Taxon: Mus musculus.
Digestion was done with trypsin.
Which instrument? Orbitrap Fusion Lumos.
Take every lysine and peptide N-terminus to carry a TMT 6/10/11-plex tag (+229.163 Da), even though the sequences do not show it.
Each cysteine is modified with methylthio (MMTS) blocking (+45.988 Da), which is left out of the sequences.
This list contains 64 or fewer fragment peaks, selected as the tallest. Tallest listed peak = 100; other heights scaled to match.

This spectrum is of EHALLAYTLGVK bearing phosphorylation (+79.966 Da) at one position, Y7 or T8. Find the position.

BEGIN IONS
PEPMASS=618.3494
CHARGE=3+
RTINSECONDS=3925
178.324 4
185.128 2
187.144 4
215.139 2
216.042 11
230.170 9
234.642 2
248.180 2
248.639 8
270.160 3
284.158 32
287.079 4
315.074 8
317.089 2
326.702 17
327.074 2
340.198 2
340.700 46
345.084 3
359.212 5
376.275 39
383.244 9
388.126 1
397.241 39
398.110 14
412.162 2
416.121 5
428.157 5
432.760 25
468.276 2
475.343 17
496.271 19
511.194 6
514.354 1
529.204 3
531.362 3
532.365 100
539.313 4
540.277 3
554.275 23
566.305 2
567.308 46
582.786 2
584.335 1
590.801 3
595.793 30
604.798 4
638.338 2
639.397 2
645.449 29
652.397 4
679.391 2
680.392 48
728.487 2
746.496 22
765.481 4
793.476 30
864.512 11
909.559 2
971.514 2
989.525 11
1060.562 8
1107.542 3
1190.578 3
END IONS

Site = Y7; peptide = EHALLAY(ph)TLGVK. What is seen for b7++ at 554.275, y5 at 746.496 and b7 at 1107.542 fits Y7 and does not fit T8.

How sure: 99%
Peak labels:
- internal AL, 185.128
- internal TL-CO, 187.144
- internal TL, 215.139
- Y(ph) immonium, 216.042
- cleaved tag, 230.170
- b2++, 248.639
- b3++, 284.158
- internal AY(ph)-CO, 287.079
- internal AY(ph), 315.074
- internal Y(ph)T-CO, 317.089
- internal Y(ph)T-H2O, 327.074
- b4++, 340.700
- internal Y(ph)T, 345.084
- b1, 359.212
- y1, 376.275
- b5++, 397.241
- internal AY(ph)T-H2O, 398.110
- internal AY(ph)T, 416.121
- internal LAY(ph), 428.157
- b6++, 432.760
- a2, 468.276
- y2, 475.343
- b2, 496.271
- y3-H2O, 514.354
- internal LAY(ph)T, 529.204
- y3, 532.365
- a3, 539.313
- b7++, 554.275
- b3, 567.308
- b8-H2O++, 595.793
- b8++, 604.798
- y4, 645.449
- a4, 652.397
- y10++, 679.391
- b4, 680.392
- y5-H2O, 728.487
- y5, 746.496
- a5, 765.481
- b5, 793.476
- b6, 864.512
- y6-H2O, 971.514
- y6, 989.525
- y7, 1060.562
- b7, 1107.542
- b8-H2O, 1190.578